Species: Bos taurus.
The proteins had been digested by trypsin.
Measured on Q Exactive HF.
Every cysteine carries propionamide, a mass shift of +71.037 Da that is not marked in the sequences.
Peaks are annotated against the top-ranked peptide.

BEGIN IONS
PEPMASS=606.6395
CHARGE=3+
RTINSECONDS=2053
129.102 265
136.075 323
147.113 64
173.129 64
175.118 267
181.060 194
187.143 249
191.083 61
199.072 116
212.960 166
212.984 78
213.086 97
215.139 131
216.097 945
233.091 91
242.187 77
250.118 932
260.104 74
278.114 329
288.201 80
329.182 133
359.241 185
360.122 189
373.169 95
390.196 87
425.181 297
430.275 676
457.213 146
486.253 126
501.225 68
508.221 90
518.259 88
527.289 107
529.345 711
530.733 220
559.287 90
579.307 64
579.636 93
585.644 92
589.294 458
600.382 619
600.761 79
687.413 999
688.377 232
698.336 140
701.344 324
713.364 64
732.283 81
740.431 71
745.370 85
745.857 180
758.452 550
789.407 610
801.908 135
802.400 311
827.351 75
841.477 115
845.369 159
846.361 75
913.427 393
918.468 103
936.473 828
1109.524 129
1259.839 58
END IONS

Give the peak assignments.
ion	m/z
y1	175.118
y2	288.201
y3	359.241
y4	430.275
y5	529.345
y6	600.382
y7	687.413
y8	758.452
y11^2	559.287
y14^2	745.370
y15^2	801.908
b2	216.097
b3	329.182
b6	701.344
b8	913.427
b8^2	457.213
b9^2	530.733
y11-CH4SO^2	527.289
b2-NH3	199.072
b11-H2O^2	600.761
DP internal	213.086
IK internal	242.187
PDM[Oxidation] internal	360.122
KED internal	373.169
IKED internal	486.253

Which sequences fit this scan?
SQIKEDPDM[Oxidation]ASAVAAIR (secure)
Probable second peptide in the scan: NYFTVAQNEK, 2+, precursor 607.29. Ions: y1 147.113, b2 278.114, y3 390.196, b3 425.181, y4 518.259, y5 589.294, y7 789.407, y8 936.473